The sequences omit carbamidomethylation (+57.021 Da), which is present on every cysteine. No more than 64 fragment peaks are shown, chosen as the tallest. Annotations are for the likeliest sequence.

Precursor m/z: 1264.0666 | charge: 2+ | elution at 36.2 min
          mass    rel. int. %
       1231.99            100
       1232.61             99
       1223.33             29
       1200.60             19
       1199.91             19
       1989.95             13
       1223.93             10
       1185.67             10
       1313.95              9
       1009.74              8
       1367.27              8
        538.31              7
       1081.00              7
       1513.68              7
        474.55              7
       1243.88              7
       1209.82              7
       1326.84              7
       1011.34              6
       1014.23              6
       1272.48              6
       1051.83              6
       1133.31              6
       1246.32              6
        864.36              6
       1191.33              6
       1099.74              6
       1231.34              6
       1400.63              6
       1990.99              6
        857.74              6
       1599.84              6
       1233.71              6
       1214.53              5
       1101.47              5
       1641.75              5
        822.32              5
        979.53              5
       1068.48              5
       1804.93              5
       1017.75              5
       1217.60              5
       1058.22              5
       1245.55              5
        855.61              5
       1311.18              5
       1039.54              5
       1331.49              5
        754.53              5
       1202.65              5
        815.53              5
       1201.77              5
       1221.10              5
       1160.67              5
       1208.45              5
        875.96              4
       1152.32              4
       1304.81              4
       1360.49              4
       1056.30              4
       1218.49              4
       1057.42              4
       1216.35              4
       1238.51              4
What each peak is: 1185.67 [y9], 1238.51 [b10-NH3], 1272.48 [y10], 1400.63 [y11], 1513.68 [y12], 1599.84 [b13], 1641.75 [y13], 1804.93 [y14], 1989.95 [y16 or b16]
Candidates, best first:
1. [Acetyl]-M[Oxidation]NFSGKYQLQSQENFEPFM[Oxidation]K (90%)
Formula: C112H163N27O36S2
Error: -0.4 ppm
Intensity explained: 10%
Cleavages seen: 7 of 19
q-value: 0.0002
Source protein: Fatty acid-binding protein, liver (FABP1, F6UL59)
Protein positions: 1-20
Neutral mass: 2526.119 Da
Residues the ladder does not order: M1-K6, Q12-E13, N14-K20

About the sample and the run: Sample species: Equus caballus. Enzyme used for proteolysis: trypsin. Source instrument: Orbitrap Fusion. Fragment m/z values are accurate only to about 0.5.